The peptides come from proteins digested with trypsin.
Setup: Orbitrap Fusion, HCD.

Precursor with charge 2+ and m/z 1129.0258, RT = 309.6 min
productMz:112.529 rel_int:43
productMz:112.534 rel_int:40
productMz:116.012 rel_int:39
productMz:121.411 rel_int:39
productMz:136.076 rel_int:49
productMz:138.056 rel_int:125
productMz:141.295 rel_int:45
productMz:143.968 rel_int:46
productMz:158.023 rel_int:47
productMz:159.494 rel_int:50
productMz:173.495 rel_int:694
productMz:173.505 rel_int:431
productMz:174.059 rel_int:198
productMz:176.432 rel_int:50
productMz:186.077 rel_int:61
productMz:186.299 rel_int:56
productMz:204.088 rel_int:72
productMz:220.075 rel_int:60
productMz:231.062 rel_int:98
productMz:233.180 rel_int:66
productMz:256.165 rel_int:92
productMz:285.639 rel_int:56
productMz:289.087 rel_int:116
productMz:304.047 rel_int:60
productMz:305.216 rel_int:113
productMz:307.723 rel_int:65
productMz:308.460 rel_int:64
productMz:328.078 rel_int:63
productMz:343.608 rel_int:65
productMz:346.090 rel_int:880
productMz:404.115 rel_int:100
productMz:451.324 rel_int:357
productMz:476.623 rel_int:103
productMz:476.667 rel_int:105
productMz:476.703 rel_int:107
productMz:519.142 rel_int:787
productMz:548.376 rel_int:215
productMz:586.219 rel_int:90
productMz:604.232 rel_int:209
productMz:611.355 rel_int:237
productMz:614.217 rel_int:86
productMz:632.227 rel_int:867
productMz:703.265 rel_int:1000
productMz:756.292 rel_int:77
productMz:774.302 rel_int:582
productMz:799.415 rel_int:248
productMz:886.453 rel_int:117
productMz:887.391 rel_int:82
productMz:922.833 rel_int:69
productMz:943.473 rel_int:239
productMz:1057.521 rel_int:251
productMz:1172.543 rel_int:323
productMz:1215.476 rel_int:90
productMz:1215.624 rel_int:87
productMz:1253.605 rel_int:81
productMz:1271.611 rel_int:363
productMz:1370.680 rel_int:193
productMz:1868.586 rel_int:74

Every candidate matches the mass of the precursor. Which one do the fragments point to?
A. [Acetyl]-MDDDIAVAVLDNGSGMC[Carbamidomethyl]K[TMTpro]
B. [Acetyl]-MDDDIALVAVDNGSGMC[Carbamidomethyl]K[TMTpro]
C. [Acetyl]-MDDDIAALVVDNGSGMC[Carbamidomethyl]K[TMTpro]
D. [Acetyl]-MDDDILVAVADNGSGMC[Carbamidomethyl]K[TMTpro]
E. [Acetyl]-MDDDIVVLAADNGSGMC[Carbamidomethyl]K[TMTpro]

Candidate C, [Acetyl]-MDDDIAALVVDNGSGMC[Carbamidomethyl]K[TMTpro]. Count the b and y ions that match: 13 for A, 14 for B, 17 for C, 12 for D and 12 for E.

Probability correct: 99%
Fragment assignments:
mz,ion
174.059,b1
231.062,DD internal
256.165,IAA internal
289.087,b2
305.216,tag ion
346.090,DDD internal
404.115,b3
451.324,y1
519.142,b4
604.232,a5
611.355,y2
614.217,b5-H2O
632.227,b5
703.265,b6
756.292,b7-H2O
774.302,b7
799.415,y4
886.453,y5
887.391,b8
943.473,y6
1057.521,y7
1172.543,y8
1253.605,y9-H2O
1271.611,y9
1370.680,y10